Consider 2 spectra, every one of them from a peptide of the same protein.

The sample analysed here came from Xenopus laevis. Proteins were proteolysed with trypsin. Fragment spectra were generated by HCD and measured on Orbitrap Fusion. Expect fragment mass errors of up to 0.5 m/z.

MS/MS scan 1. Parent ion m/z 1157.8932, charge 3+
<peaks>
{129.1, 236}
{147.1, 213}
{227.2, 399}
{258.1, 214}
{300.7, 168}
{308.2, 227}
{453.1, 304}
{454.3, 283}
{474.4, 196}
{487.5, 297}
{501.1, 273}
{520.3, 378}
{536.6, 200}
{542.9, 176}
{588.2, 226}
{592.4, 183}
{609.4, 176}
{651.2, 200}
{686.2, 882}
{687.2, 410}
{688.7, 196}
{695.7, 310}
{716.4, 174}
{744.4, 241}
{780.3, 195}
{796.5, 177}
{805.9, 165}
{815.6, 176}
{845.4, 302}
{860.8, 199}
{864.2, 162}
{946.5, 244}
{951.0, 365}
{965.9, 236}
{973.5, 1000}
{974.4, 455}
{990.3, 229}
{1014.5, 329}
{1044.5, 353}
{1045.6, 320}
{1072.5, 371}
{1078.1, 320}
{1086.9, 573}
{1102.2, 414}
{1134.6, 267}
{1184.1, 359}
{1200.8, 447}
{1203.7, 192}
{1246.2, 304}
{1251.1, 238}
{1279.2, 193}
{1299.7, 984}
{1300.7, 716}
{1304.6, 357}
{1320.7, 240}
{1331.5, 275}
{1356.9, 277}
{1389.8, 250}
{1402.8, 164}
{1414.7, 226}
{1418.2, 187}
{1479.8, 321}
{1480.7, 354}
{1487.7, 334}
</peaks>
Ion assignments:
147.1  y(1)+
474.4  y(4)+
686.2  y(6)+
1044.5  y(9)+
588.2  y(10)++
1304.6  y(11)+
860.8  y(15)++
1086.9  y(19)++
308.2  b(3)+
520.3  b(5)+
716.4  b(7)+
845.4  b(8)+
973.5  b(9)+
487.5  b(9)++
1072.5  b(10)+
1299.7  b(12)+
129.1  y(1)-H2O+
258.1  y(2)-NH3+
796.5  y(7)-H2O+
1320.7  b(24)-H2O++
1200.8  y(21)++ or b(11)+
687.2  y(6)+ 13C
974.4  b(9)+ 13C
1300.7  b(12)+ 13C
Putative IDs:
#1 VAHVLPVEQVQVPEPESSELEMDDQPDAQQK, 99%

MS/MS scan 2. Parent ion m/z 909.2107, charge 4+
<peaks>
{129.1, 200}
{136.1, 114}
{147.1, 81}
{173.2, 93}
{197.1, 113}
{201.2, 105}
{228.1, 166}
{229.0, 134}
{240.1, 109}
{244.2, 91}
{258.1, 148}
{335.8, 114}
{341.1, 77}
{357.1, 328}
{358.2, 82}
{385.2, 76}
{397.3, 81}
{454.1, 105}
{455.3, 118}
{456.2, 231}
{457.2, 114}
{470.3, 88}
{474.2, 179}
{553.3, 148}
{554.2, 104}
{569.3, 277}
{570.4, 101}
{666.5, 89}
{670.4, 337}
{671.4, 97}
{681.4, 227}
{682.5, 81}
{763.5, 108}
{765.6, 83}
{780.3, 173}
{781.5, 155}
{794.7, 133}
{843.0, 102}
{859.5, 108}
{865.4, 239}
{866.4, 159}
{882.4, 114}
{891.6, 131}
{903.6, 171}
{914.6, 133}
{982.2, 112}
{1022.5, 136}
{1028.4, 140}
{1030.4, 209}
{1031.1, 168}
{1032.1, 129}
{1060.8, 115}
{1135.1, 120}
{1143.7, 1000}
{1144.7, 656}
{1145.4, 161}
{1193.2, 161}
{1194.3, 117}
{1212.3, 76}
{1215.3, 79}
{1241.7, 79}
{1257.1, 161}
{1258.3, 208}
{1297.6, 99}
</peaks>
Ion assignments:
147.1  y(1)+
474.2  y(4)+
670.4  y(6)+
335.8  y(6)++
1028.4  y(9)+
982.2  y(16)++
1030.4  y(17)++
1143.7  y(19)++
1193.2  y(20)++
1257.1  y(21)++
357.1  b(3)+
456.2  b(4)+
569.3  b(5)+
666.5  b(6)+
1022.5  b(9)+
129.1  y(1)-H2O+
258.1  y(2)-NH3+
385.2  y(3)-H2O+
358.2  b(3)+ 13C
570.4  b(5)+ 13C
671.4  y(6)+ 13C
Putative IDs:
#1 VEQVLPVEQVQVPEPERFELEMDDQPVAQQK, 99%

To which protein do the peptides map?
Uncharacterized protein LOC735156 isoform X1 (dlgap5.L, A0A8J1LF02).